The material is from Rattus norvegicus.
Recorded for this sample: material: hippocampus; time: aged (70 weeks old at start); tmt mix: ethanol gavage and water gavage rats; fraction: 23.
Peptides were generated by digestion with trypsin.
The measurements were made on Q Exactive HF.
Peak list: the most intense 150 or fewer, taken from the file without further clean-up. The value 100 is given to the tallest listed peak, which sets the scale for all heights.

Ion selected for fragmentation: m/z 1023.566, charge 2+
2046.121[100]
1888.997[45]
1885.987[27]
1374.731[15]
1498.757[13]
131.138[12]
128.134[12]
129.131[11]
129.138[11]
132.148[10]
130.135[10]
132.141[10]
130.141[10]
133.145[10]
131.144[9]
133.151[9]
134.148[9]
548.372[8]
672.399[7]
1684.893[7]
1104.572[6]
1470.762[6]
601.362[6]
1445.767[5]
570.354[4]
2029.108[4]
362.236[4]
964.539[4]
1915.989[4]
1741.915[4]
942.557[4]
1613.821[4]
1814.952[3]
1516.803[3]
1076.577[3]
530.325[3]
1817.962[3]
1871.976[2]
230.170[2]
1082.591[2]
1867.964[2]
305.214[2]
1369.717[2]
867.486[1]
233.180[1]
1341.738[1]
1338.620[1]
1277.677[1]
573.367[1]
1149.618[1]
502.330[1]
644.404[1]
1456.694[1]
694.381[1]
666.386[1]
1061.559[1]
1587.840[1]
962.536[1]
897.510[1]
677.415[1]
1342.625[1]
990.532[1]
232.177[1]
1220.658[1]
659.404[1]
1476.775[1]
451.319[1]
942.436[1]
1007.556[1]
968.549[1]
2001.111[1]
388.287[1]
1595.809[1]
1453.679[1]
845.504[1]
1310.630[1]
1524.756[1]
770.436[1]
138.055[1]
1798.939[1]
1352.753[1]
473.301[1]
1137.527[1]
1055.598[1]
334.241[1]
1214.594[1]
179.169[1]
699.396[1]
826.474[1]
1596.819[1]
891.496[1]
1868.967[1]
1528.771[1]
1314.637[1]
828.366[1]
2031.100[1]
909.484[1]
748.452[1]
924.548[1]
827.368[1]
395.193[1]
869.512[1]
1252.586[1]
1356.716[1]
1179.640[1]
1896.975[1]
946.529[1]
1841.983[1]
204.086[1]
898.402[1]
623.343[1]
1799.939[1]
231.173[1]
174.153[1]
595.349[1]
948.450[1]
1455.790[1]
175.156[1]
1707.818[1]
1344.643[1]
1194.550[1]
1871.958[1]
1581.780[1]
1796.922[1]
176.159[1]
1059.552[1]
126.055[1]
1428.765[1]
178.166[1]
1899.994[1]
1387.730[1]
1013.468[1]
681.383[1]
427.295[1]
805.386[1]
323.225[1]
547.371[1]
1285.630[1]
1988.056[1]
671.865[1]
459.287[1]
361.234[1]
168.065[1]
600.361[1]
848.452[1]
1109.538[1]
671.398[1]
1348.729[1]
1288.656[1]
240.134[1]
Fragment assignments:
  451.319 y1+ +K[TMTpro]
  548.372 y2+ +P
  699.396 y3+ +E[Cation:Na]
  770.436 y4+ +A
  867.486 y5+ +P
  964.539 y6+ +P
  1149.618 y8+ +AN
  1220.658 y9+ +A
  1277.677 y10+ +G
  1374.731 y11+ +P
  1445.767 y12+ +A
  1516.803 y13+ +A
  1587.840 y14+ +A
  1684.893 y15+ +P
  362.236 b1+ +[TMTpro]-G
  459.287 b2+ +P
  530.325 b3+ +A
  601.362 b4+ +A
  672.399 b5+ +A
  826.474 b7+ +PG
  897.510 b8+ +A
  968.549 b9+ +A
  1082.591 b10+ +N
  1179.640 b11+ +P
  1498.757 b14+ +PAE[Cation:Na]
  1595.809 b15+ +P
  681.383 y3-H2O+
  946.529 y6-H2O+
  1061.559 y7-NH3+
  1356.716 y11-H2O+
  334.241 a1+
  502.330 a3+
  573.367 a4+
  644.404 a5+
  869.512 a8+
  1470.762 a14+
  2046.121 parent+
  240.134 internal-PAA
  305.214 cleaved tag
  128.134 reporter ion
  129.131 reporter ion
  129.138 reporter ion
  130.135 reporter ion
  130.141 reporter ion
  131.138 reporter ion
  131.144 reporter ion
  132.141 reporter ion
  132.148 reporter ion
  133.145 reporter ion
  133.151 reporter ion
  134.148 reporter ion
  1596.819 b15+ isotope
Top candidate: [TMTpro]-GPAAAPGAANPPAEPK[TMTpro] plus a sodium ion in place of a proton (+21.982 Da), site not determined, 90%